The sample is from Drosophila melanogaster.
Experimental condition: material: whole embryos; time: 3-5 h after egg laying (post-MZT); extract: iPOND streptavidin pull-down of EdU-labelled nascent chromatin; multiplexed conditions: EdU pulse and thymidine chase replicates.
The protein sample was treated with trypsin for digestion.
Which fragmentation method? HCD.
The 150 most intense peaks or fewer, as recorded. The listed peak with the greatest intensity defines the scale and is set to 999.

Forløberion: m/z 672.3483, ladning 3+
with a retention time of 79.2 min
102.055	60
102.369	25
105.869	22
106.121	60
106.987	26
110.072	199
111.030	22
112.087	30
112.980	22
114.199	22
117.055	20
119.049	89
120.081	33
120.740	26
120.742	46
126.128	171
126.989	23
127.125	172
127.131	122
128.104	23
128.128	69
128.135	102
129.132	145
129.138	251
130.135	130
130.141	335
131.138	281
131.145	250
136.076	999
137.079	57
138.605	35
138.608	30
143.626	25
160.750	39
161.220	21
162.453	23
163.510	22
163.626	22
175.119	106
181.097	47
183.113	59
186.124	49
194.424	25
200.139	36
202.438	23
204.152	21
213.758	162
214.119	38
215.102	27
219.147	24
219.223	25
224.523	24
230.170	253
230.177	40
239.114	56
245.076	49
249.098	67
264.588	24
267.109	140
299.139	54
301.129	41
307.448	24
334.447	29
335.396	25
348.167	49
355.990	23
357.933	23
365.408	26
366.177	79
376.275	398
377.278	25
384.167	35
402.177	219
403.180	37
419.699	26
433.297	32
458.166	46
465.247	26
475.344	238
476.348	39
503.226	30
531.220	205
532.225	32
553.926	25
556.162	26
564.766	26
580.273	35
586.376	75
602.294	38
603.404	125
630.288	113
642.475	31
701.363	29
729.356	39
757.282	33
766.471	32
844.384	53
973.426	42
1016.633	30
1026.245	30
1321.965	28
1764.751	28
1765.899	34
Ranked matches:
1. TYHEVVDEIYYQVK(tmt): 99%
Chemical formula: C91[13C]4H140N19[15N]O28
Monoisotopic mass: 2014.0250 Da
Error: -1.0 ppm
Explained intensity: 74%
Bonds covered: 10 of 13
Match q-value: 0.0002
Measured neutral mass: 2014.023 Da
Order not fixed by the main ion series: T1-H3, I9-Y10
Explained peaks: 376.275 y1 +K(tmt), 475.344 y2 +V, 603.404 y3 +Q, 766.471 y4 +Y, 402.177 b3 +TYH, 531.220 b4 +E, 630.288 b5 +V, 729.356 b6 +V, 844.384 b7 +D, 973.426 b8 +E, 586.376 y3-NH3, 384.167 b3-H2O, 503.226 a4, 602.294 a5, 701.363 a6, 215.102 int VD, 239.114 int HE-CO, 245.076 int DE, 249.098 int HE-H2O, 267.109 int HE, 301.129 int YH, 348.167 int HEV-H2O, 366.177 int HEV, 465.247 int HEVV, 102.055 immonium E, 110.072 immonium H, 136.076 immonium Y, 230.170 cleaved tag, 126.128 reporter ion, 127.125 reporter ion, 127.131 reporter ion, 128.128 reporter ion, 128.135 reporter ion, 129.132 reporter ion, 129.138 reporter ion, 130.135 reporter ion, 130.141 reporter ion, 131.138 reporter ion, 131.145 reporter ion, 137.079 immonium Y isotope, 377.278 y1 isotope, 403.180 b3 isotope, 476.348 y2 isotope, 532.225 b4 isotope